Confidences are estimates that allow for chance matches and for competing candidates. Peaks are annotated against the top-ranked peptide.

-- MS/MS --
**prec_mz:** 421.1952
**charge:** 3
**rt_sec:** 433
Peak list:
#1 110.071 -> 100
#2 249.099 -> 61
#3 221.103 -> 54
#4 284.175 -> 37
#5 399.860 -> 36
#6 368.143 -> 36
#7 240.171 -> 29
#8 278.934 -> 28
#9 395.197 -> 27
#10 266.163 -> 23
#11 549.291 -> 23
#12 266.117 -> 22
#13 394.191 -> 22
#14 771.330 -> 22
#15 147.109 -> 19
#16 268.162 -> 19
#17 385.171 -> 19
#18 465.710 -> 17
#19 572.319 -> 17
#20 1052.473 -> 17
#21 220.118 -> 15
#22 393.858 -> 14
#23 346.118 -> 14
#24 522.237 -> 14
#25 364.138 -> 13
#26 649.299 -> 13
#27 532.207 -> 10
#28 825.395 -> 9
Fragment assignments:
m/z 147.109: y1 +K
m/z 284.175: y2 +H
m/z 549.291: y4 +HQ
m/z 465.710: y7++ +DEH
m/z 522.237: y8++ +I
m/z 266.163: y2-H2O
m/z 395.197: y3-NH3
m/z 268.162: b3-CH4SO
m/z 649.299: b6-CH4SO
m/z 399.860: precursor-CH4SO+++
m/z 110.071: imm. H
Rank 1: M[Oxidation]AIDEHHQHK
Est. probability: 99%
Modified residues: oxidation on M1 | Elemental formula: C52H80N18O17S | Theoretical neutral mass: 1260.5670 Da | Backbone bonds with an ion: 5 of 9

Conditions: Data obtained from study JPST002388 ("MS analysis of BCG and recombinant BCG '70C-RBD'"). Sample conditions: organism: Mycobacterium bovis BCG; medium: Sauton medium; extract: SDS-PAGE gel band, in-gel trypsin digest. Cleavage enzyme: trypsin. Acquired on TripleTOF 5600.